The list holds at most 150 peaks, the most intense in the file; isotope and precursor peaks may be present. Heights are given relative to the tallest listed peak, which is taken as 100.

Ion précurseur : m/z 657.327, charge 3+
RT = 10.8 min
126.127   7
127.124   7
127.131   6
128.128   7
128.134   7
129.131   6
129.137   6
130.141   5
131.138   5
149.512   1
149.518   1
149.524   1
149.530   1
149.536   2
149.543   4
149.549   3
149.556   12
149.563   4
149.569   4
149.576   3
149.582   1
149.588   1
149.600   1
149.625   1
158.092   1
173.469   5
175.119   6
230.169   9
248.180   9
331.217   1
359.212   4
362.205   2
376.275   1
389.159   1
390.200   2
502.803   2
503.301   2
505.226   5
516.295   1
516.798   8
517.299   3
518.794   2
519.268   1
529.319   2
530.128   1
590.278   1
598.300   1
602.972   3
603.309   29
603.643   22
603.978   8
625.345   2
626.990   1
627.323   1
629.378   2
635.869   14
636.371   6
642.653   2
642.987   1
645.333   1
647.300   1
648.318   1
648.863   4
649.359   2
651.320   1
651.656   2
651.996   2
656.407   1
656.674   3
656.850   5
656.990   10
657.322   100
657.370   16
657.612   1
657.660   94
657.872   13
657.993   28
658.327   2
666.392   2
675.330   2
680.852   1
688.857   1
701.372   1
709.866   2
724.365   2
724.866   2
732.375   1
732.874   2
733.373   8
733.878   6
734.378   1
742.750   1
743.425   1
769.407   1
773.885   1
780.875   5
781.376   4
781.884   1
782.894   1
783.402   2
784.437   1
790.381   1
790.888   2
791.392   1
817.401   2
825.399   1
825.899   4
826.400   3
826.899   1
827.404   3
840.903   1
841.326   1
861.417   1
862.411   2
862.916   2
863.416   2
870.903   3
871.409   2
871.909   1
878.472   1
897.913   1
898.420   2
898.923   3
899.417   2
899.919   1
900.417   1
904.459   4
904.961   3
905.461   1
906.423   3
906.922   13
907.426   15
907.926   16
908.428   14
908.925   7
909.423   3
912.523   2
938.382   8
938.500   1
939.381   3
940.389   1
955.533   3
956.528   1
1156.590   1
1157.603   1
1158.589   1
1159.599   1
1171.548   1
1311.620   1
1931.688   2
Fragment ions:
657.322  precursor^3
657.660  precursor^3 13C
657.993  precursor^3 13C2
230.169  cleaved tag
733.373  y11^2
938.382  y8
516.798  b5^2
128.134  reporter
127.124  reporter
128.128  reporter
126.127  reporter
129.137  reporter
733.878  y11^2 13C
129.131  reporter
127.131  reporter
175.119  y1
130.141  reporter
505.226  b2
131.138  reporter
517.299  b5^2 13C
898.923  b12^2 13C
939.381  y8 13C
899.417  b12^2 13C2
390.200  b1
724.365  y11-H2O^2
651.656  precursor-H2O^3 13C
898.420  b12^2
651.996  precursor-H2O^3 13C2
783.402  b10^2 13C
658.327  precursor^3 13C3
790.888  y12^2
362.205  a1
724.866  y11-H2O^2 13C
675.330  b4
648.318  y9^2
651.320  precursor-H2O^3
158.092  y1-NH3
841.326  y7
791.392  y12^2 13C
782.894  b10^2
734.378  y11^2 13C2
940.389  y8 13C2
389.159  y3-NH3
688.857  b8^2
773.885  b10-H2O^2
899.919  b12^2 13C3
732.375  b9^2
Candidate peptides:
  (+229.16)-C(+57.02)DGLK(+229.16)PSC(+57.02)STC(+57.02)AR [99%]
PTMs: a TMT 6/10/11-plex tag on the N-terminus, carbamidomethylation on C1, a TMT 6/10/11-plex tag on K5, carbamidomethylation on C8 and carbamidomethylation on C11; Chemical formula: C73[13C]8H138N22[15N]2O26S3; Calculated monoisotopic mass: 1968.9585 Da; Share of listed intensity explained: 50%; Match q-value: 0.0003; Neutral mass: 1968.959 Da; Stretches of unproven order: G3-L4, S7-C8, C11-A12

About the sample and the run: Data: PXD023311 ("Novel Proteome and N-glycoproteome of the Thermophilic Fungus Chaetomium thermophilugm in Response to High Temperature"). Biological source: Thermochaetoides thermophila. The peptides come from proteins digested with trypsin. Fragment spectra were generated by HCD and measured on Q Exactive Plus.